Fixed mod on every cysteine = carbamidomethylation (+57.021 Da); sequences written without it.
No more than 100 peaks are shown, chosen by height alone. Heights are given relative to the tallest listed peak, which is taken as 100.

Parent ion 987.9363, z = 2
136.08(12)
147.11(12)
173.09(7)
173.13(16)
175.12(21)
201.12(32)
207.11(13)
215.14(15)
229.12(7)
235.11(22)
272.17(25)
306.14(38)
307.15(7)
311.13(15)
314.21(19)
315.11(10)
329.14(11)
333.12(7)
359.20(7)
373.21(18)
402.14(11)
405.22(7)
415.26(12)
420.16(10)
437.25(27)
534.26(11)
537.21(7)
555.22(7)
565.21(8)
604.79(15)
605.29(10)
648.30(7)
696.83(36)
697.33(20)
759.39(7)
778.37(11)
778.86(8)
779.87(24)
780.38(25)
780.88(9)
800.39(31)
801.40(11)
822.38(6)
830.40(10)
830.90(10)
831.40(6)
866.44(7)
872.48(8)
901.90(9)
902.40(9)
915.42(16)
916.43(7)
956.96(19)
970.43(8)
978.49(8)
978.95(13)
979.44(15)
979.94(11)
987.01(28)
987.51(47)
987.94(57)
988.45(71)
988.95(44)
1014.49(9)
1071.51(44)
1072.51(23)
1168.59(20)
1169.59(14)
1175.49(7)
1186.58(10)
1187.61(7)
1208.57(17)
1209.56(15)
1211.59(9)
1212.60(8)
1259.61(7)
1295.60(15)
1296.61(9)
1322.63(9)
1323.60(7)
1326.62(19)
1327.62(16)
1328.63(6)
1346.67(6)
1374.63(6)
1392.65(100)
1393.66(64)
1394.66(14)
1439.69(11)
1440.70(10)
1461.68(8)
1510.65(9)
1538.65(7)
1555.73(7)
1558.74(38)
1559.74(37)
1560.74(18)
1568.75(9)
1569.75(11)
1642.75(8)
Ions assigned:
y1: 175.12
y3: 437.25
y6: 800.39
y7: 915.42
y8: 1014.49
y9: 1071.51
y10: 1208.57
y10++: 604.79
y11: 1295.60
y11++: 648.30
y12: 1392.65
y12++: 696.83
y13: 1555.73
y13++: 778.37
y14: 1642.75
y15++: 901.90
b2: 173.09
b3: 333.12
b4: 420.16
b11: 1175.49
y12-H2O: 1374.63
b3-H2O: 315.11
b4-H2O: 402.14
b5-H2O: 565.21
p++: 987.94
imm(Y): 136.08
y10++ isotope: 605.29
y12++ isotope: 697.33
y13++ isotope: 778.86
y6 isotope: 801.40
y15++ isotope: 902.40
y7 isotope: 916.43
p++ isotope: 988.45
p++ 2nd isotope: 988.95
y9 isotope: 1072.51
y11 isotope: 1296.61
y12 isotope: 1393.66
y12 2nd isotope: 1394.66
Top hit: ATCSYPSHGVDFTDYVR [99%]
Theoretical neutral mass: 1973.8578 Da
Error: +0.1 ppm
Share of listed intensity explained: 48%
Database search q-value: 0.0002
Likely co-fragmented peptide: SLLTPDCGASVLEEKPEK, 2+, precursor 987.00. Ions: y1 147.11, b2 201.12, b3 314.21, y3 373.21, b4 415.26, y6 759.39, y12 1346.67, y13 1461.68, y14 1558.74

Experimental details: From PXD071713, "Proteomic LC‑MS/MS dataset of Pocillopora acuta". The sample was obtained from Pocillopora acuta. Sample conditions: material: whole larvae (pool of 10); time: planula larva. Proteins were proteolysed with trypsin. MS instrument: Q Exactive HF | fragmentation: HCD.